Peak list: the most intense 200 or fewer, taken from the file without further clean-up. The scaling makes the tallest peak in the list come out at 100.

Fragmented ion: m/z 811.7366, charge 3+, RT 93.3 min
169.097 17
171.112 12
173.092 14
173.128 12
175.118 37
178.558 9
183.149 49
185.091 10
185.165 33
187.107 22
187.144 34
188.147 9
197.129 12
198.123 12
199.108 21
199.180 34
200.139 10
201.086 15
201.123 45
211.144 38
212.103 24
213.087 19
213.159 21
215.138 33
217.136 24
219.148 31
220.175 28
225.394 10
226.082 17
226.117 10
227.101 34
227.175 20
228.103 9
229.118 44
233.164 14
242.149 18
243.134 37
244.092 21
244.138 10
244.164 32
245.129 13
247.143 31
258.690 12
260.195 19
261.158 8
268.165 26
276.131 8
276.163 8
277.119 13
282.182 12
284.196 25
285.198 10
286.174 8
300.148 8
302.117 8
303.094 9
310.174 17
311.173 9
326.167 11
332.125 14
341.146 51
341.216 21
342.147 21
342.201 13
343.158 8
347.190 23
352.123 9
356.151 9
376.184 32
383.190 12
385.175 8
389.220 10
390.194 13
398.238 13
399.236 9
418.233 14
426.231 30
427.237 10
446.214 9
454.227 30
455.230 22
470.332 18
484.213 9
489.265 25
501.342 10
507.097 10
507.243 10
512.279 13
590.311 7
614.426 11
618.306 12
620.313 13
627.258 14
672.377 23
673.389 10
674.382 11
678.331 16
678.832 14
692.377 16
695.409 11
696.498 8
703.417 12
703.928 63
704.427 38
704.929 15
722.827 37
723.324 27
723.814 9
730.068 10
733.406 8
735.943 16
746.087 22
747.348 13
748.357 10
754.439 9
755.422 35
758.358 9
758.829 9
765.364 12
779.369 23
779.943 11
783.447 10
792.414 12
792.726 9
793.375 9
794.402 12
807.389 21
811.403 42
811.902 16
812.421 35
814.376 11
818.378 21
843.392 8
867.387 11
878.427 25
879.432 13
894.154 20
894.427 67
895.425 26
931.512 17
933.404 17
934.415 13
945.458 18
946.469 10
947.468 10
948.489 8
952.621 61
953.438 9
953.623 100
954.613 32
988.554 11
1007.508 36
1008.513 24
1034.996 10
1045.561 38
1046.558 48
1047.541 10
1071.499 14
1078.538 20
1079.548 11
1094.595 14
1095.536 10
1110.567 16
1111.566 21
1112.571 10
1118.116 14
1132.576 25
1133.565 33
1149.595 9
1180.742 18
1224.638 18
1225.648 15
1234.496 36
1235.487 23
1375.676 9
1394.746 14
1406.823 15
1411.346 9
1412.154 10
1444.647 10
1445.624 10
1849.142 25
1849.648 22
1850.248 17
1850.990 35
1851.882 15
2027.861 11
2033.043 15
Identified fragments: 175.118 (y1+ +R) | 692.377 (y5+) | 807.389 (y6+ +D) | 894.427 (y7+ +S) | 1007.508 (y8+ +L) | 1078.538 (y9+ +A) | 1149.595 (y10+ +A) | 229.118 (b2+ +DL) | 342.201 (b3+ +L) | 1071.499 (b9+) | 678.331 (b12++ +VNA) | 399.236 (y3-NH3+) | 1132.576 (y10-NH3+) | 201.123 (a2+) | 678.832 (b12++ M+1) | 895.425 (y7+ M+1) | 1008.513 (y8+ M+1) | 1079.548 (y9+ M+1)
Peptide matches:
  DLLEGKNWDVNAALSDFEQLR (prob. 0.90)
Chemical formula: C107H165N29O36 | Calculated monoisotopic mass: 2432.1972 Da | Intensity explained: 13% | Bonds covered: 10 of 20 | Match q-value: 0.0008

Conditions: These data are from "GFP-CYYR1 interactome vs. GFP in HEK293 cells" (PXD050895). Organism(s): Homo sapiens. Conditions of this sample: strain: HEK293; material: cell lysate; extract: GFP-Trap affinity pull-down. The proteins were cleaved with trypsin. Acquired on Q Exactive HF-X with HCD.